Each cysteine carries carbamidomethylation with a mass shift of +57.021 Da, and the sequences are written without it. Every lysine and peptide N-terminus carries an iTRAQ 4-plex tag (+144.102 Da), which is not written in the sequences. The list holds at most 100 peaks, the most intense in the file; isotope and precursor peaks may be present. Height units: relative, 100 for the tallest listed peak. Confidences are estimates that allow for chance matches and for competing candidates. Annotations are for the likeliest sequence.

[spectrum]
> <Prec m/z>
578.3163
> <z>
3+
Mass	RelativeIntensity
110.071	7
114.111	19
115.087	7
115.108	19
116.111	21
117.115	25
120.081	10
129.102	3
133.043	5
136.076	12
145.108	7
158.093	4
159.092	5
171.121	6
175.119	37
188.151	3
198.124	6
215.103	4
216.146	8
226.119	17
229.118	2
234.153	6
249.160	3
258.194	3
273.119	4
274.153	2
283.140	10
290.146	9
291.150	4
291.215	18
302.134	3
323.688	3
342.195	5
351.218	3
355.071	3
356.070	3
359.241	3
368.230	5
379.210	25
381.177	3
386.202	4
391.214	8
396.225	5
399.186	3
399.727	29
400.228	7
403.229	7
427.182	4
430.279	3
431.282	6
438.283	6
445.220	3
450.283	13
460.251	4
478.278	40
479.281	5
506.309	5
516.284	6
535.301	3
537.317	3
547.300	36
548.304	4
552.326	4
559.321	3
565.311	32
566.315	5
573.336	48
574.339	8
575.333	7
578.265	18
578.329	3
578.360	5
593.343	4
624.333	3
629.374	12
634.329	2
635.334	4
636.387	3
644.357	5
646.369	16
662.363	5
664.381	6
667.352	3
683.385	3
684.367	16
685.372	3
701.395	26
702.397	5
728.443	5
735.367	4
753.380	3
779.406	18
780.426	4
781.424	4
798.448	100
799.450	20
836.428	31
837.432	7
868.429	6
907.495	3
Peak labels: 175.119 (y1 +R), 290.146 (y2 +D), 403.229 (y3 +L), 573.336 (y5 +GI), 701.395 (y6 +Q), 798.448 (y7 +P), 399.727 (y7²⁺), 216.146 (b1 +A), 379.210 (b2 +Y), 478.278 (b3 +V), 565.311 (b4 +S), 664.381 (b5 +V), 779.406 (b6 +D), 836.428 (b7 +G), 158.093 (y1-NH3), 273.119 (y2-NH3), 386.202 (y3-NH3), 683.385 (y6-H2O), 684.367 (y6-NH3), 342.195 (y6-H2O²⁺), 391.214 (y7-NH3²⁺), 547.300 (b4-H2O), 646.369 (b5-H2O), 188.151 (a1), 351.218 (a2), 450.283 (a3), 537.317 (a4), 636.387 (a5), 198.124 (internal PQ-CO), 215.103 (internal VD), 226.119 (internal PQ), 229.118 (internal LD), 283.140 (internal PQG), 302.134 (internal SVD), 396.225 (internal PQGI), 624.333 (internal PQGILD), 136.076 (imm(Y)), 145.108 (tag ion), 114.111 (tag reporter), 115.108 (tag reporter), 116.111 (tag reporter), 117.115 (tag reporter), 291.150 (y2 M+1), 400.228 (y7²⁺ M+1), 479.281 (b3 M+1), 548.304 (b4-H2O M+1), 566.315 (b4 M+1), 574.339 (y5 M+1), 685.372 (y6-NH3 M+1), 702.397 (y6 M+1), 799.450 (y7 M+1), 837.432 (b7 M+1)
Best candidate: AYVSVDGVPQGILDR
Confidence: 99%
Matched intensity: 76% | Cleavages seen: 13 of 14 | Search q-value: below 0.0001 | Neutral mass: 1731.927 Da | Residues the ladder does not order: G11-I12

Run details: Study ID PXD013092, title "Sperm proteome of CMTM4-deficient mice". The analysed material came from Mus musculus. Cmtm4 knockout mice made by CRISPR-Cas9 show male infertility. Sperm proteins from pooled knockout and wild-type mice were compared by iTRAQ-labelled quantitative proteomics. Conditions of this sample: material: sperm; itraq mix: Cmtm4 knockout and wild type. Protein digestion was performed with trypsin. The spectra were recorded on Q Exactive.